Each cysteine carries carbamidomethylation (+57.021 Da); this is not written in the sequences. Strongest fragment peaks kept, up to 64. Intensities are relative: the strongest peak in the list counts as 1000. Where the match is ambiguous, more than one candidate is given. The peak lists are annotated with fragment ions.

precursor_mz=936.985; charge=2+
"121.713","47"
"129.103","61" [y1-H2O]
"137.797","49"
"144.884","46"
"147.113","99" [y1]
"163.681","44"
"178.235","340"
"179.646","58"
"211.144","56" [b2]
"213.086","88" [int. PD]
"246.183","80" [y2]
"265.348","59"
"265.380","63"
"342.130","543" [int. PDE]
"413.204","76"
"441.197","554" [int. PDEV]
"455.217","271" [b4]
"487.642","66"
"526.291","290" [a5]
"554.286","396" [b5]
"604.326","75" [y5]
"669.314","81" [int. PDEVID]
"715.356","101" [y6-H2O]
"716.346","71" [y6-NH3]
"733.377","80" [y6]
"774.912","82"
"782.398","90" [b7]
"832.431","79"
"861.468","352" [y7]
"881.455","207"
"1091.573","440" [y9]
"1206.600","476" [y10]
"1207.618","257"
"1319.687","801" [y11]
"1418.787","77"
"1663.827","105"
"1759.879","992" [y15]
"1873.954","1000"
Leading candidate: IPDEVIDMVKEETQVK, probability 99%
Modified residues: none; Monoisotopic mass: 1871.9550 Da; Matched intensity: 69%; Backbone bonds with an ion: 11 of 15; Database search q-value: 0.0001; Neutral mass: 1871.955 Da

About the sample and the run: The study's record names Spodoptera frugiperda and Trichoplusia ni. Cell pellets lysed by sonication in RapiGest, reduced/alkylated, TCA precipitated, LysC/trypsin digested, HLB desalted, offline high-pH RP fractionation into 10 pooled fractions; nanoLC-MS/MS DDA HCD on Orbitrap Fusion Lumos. Sample conditions: strain: High Five; material: cells; extract: tryptic peptides, high pH reversed-phase prefractionated; method: MaxQuant Andromeda peak list, HCD FTMS. Enzyme used for proteolysis: trypsin. The peak lists were processed by MaxQuant, which moves fragments of known charge to their 1+ m/z.